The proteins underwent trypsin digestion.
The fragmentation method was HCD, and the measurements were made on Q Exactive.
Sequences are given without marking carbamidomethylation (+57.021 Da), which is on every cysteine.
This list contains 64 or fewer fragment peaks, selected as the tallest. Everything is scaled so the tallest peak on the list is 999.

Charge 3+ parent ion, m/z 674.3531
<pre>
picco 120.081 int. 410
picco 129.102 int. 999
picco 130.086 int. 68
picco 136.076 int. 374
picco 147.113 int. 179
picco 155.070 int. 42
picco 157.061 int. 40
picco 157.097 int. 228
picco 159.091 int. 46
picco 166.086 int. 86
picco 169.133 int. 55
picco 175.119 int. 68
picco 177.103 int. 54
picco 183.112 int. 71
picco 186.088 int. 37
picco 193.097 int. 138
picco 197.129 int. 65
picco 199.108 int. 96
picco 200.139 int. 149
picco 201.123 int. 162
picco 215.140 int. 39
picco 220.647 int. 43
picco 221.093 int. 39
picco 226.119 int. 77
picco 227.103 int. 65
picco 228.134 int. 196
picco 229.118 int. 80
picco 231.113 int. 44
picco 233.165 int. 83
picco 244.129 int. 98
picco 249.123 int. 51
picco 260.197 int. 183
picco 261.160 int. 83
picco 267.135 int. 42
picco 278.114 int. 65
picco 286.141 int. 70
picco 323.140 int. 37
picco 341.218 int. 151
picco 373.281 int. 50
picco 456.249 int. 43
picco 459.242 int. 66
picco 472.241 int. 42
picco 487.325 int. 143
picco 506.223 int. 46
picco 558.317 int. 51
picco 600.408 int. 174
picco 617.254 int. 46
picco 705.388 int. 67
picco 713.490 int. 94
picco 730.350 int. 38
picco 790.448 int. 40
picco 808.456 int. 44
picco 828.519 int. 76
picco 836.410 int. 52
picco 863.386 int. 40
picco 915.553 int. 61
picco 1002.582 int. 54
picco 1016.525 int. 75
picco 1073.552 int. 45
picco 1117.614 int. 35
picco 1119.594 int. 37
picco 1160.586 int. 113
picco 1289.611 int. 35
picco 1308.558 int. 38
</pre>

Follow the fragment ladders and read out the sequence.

The precursor ion at m/z 674.3531 carries charge 3+, so its neutral mass is 2020.037 Da.

y series (read from the C-terminus; start 19.018, water plus a proton):
y1 147.113: +128.095 = K
y2 260.197: +113.084 = L/I
y3 373.281: +113.084 = L/I
y4 487.325: +114.044 = N
y5 600.408: +113.083 = L/I
y6 713.490: +113.082 = L/I
y7 828.519: +115.029 = D
y8 915.553: +87.034 = S
y9 1002.582: +87.029 = S
y10 1117.614: +115.032 = D
Spacing between the final y ion and MH+: 903.43 = an open gap

The b series goes from the N-terminus, and its starting value is a proton (1.007):
b 157.097: +156.090 = a mass that would fit R, or G + V
b 286.141: +129.044 = E
b 1308.558: +1022.417 = an open gap

The complement of y 1117.614 lies 618.30 from b 286.141: an open gap

Combined: [156.090]E[618.30]DSSDLLNLLK. These steps give only the mass of each gap. Each L may be isoleucine.

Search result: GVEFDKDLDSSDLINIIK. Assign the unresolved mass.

156.090 Da is GV, whose residues add up to 156.090.
618.30 Da is FDKDL, whose residues add up to 618.301.
Its calculated mass is 2020.036 Da, and the precursor gives 2020.037.

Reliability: almost certain, 99%
Ions assigned: imm. F (120.081); a2 (129.102); y1-NH3 (130.086); y1 (147.113); b2 (157.097); int(IN-CO) (200.139); int(VE-CO) (201.123); int(IN) (228.134); int(VE) (229.118); int(DK) (244.129); y2 (260.197); b3 (286.141); int(LIN) (341.218); y3 (373.281); int(DLIN) (456.249); int(DKDL) (472.241); y4 (487.325); int(FDKD) (506.223); y5 (600.408); y6 (713.490); y7 (828.519); y8 (915.553); y9 (1002.582); y10 (1117.614); b12 (1308.558)